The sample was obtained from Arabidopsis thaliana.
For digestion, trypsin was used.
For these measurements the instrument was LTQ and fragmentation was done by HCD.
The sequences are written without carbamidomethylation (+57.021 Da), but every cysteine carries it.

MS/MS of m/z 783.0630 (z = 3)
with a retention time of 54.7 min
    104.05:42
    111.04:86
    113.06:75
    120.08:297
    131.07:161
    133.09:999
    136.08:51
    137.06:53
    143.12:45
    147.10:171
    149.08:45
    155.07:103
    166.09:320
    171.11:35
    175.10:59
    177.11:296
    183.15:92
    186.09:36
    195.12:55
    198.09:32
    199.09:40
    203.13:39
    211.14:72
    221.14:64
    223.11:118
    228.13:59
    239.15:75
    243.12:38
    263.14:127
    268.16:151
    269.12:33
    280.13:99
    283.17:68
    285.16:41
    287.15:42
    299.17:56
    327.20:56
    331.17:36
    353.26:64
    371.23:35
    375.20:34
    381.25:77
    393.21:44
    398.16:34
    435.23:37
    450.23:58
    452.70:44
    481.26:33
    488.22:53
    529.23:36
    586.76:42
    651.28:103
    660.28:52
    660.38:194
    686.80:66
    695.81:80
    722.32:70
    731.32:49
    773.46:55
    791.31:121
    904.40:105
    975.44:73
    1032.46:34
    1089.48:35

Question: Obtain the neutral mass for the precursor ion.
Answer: The expression (m/z − 1.00728) × 3 evaluates to 2346.167 Da.

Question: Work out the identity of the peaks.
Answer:
Imm-M	104.05
Imm-F	120.08
y1	166.09
int. AGG	186.09
b4-NH3²⁺	199.09
y2	223.11
int. GLG	228.13
int. PIG	268.16
y3	280.13
int. GLGG	285.16
int. IAGG	299.17
y4-H2O	375.20
int. IPIG	381.25
y4	393.21
y5	450.23
b8²⁺	452.70
b9²⁺	488.22
b5	529.23
b12-H2O²⁺	586.76
b13-H2O²⁺	651.28
b6	660.28
b14-H2O²⁺	686.80
b14²⁺	695.81
b15-H2O²⁺	722.32
b15²⁺	731.32
y8	773.46
b7	791.31
b8	904.40
b9	975.44
b10	1032.46
b11	1089.48

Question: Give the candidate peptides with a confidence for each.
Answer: RGEADMMIAGGTEAAIIPIGLGGF 99%

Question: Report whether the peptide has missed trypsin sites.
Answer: The enzyme failed to cut after R1, giving a count of 1.